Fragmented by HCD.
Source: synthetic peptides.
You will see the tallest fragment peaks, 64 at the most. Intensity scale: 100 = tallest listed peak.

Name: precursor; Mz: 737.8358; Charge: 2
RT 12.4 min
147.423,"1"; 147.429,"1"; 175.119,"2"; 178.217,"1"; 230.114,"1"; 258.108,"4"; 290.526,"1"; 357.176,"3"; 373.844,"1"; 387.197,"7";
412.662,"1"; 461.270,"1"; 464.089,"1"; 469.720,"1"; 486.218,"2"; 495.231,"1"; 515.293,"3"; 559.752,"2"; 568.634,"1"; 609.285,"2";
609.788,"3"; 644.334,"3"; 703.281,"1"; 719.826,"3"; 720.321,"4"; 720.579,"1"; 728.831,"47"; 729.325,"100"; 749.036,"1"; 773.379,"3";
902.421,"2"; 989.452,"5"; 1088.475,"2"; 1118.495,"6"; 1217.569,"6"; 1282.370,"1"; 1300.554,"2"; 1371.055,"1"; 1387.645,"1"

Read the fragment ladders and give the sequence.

The 2+ precursor at m/z 737.8358 corresponds to a neutral mass of 1473.657 Da.

For the y series, read from the C-terminus and start from water plus a proton (19.018):
y1 175.119: +156.101 = R
y3 387.197: +212.078 = a gap, perhaps D + P
y4 515.293: +128.096 = K
y5 644.334: +129.041 = E
y6 773.379: +129.045 = E
y7 902.421: +129.042 = E
y8 989.452: +87.031 = S
y9 1118.495: +129.043 = E
y10 1217.569: +99.074 = V
Remainder from the last y ion to MH+: 257.10 = a gap, perhaps C(+57.02) + P, or E + Q

b ions, from the N-terminus, starting at a proton (1.007):
b2 258.108: +257.101 = a gap, perhaps A + W, or C(+57.02) + P, or E + Q
b3 357.176: +99.068 = V
b4 486.218: +129.042 = E
b ion 1088.475: +602.257 = a gap, not read here
b ion 1300.554: +212.079 = a gap, perhaps D + P
MH+ less water exceeds the last b ion by 156.10, corresponding to R

The steps fix (257.101 Da)VESEEEK(212.079 Da)R, where a mass stands for residues that they leave open.

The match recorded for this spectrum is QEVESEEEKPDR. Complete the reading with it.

257.101: QE, 257.101 by calculation
212.079: PD, 212.080 by calculation
Total: 1473.658 Da calculated, 1473.657 Da from the precursor.

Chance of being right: 99%
Peak annotations: 175.119: y1; 230.114: a2; 258.108: b2; 357.176: b3; 387.197: y3; 486.218: b4; 495.231: y8++; 515.293: y4; 559.752: y9++; 609.285: y10++; 609.788: y10++ M+1; 644.334: y5; 728.831: precursor-H2O++; 729.325: precursor-NH3++; 773.379: y6; 902.421: y7; 989.452: y8; 1088.475: b9; 1118.495: y9; 1217.569: y10; 1300.554: b11